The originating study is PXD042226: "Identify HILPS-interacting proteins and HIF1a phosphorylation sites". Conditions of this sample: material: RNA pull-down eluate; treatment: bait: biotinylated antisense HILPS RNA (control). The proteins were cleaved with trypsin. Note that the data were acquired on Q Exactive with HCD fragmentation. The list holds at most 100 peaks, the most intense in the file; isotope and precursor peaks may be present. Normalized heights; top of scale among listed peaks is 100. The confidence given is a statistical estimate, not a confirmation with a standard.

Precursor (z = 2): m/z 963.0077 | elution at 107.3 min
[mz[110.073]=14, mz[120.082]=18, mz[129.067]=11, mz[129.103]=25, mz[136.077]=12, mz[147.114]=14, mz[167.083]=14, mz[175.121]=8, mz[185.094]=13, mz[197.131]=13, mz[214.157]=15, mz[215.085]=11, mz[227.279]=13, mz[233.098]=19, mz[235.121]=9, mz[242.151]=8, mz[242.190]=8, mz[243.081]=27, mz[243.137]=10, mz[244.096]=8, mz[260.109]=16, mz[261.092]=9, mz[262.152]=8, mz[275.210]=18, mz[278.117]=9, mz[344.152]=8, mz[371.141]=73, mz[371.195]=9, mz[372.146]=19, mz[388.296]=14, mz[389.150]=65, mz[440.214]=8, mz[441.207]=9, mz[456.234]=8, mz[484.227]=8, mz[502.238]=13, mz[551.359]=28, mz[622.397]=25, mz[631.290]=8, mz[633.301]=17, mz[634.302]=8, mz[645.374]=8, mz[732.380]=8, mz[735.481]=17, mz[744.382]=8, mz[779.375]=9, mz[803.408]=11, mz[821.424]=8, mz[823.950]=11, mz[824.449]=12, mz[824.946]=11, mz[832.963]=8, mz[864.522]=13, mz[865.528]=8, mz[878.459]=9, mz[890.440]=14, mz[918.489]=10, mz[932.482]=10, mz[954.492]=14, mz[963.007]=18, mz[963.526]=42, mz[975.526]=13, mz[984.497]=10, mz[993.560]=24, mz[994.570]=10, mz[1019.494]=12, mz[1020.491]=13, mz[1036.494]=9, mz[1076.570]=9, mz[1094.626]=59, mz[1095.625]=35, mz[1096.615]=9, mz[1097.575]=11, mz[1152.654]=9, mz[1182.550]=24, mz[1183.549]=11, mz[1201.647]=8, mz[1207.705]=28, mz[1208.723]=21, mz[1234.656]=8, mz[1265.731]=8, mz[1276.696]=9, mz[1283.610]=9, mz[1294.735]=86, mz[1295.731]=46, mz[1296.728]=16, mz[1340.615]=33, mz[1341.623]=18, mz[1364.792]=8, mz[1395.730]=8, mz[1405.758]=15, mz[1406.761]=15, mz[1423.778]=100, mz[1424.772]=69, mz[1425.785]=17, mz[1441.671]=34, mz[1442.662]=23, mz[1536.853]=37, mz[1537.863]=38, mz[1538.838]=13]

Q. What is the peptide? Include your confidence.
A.
* EMQIESLTEELAYLKK, probability 0.99

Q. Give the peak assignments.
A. 129.103 is y1-H2O; 136.077 is Imm-Y; 147.114 is y1; 214.157 is int. QI-CO; 233.098 is a2; 242.151 is int. QI; 242.190 is int. LK; 243.081 is b2-H2O; 243.137 is int. IE; 260.109 is int. MQ; 261.092 is b2; 275.210 is y2; 371.141 is b3-H2O; 371.195 is int. QIE; 372.146 is b3-H2O iso1; 388.296 is y3; 389.150 is b3; 484.227 is b4-H2O; 502.238 is b4; 551.359 is y4; 622.397 is y5; 735.481 is y6; 823.950 is y14-H2O++; 824.449 is y14-H2O++ iso1; 824.946 is y14-H2O++ iso2; 832.963 is y14++; 864.522 is y7; 865.528 is y7 iso1; 954.492 is precursor-NH3++; 963.007 is precursor++; 993.560 is y8; 994.570 is y8 iso1; 1094.626 is y9; 1095.625 is y9 iso1; 1207.705 is y10; 1294.735 is y11; 1295.731 is y11 iso1; 1296.728 is y11 iso2; 1405.758 is y12-H2O; 1406.761 is y12-H2O iso1; 1423.778 is y12; 1424.772 is y12 iso1; 1425.785 is y12 iso2; 1536.853 is y13; 1537.863 is y13 iso1

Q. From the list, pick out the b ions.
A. b2, b3 and b4.

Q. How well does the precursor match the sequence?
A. Theoretical m/z 963.0004; mass error +7.5 ppm.

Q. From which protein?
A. Keratin, type I cytoskeletal 10 (KRT10, P13645), residues 270 to 285.

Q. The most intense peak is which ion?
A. Ion: y12. m/z: 1423.778. Corresponds to the last 12 residues (ESLTEELAYLKK), charge 1+.